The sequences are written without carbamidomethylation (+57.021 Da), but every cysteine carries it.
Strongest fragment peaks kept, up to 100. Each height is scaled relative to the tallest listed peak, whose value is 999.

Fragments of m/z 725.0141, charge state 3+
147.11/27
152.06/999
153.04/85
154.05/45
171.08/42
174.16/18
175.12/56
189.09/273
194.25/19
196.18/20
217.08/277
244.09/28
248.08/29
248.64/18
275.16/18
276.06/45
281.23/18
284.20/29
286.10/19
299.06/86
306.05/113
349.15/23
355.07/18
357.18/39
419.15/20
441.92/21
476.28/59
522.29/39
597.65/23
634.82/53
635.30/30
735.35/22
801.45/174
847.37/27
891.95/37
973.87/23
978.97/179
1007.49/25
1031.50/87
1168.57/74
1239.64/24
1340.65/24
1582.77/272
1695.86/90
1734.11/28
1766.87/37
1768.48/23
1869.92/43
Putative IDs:
1. SESSSILETAHDDPLDTSIR	0.99
Mods: none
Chemical formula: C89H145N25O38
Theoretical neutral mass: 2172.0182 Da
Precursor mass error: +1.0 ppm
Share of listed intensity explained: 45%
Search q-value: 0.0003
Source protein: Serine/threonine-protein kinase SULU (kin-18, P46549)
Protein positions: 468-487
Protein's organism: Caenorhabditis elegans
Order not shown by the fragments: S1-E2, T9-A10, P14-D16, T17-I19
Interpreted peaks:
* 175.12 = y1
* 476.28 = y4
* 801.45 = y7
* 1031.50 = y9
* 1168.57 = y10
* 1340.65 = y12
* 735.35 = y13^2
* 1582.77 = y14
* 1695.86 = y15
* 891.95 = y16^2
* 1869.92 = y17
* 978.97 = y18^2
* 217.08 = b2
* 286.10 = b3-H2O
* 189.09 = a2

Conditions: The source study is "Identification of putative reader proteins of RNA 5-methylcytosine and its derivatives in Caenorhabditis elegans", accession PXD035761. The sample comes from Caenorhabditis elegans. Digestion of the proteins employed trypsin. Spectra from Q Exactive. Fragment m/z values are singly charged equivalents where a charge could be assigned, and as recorded otherwise.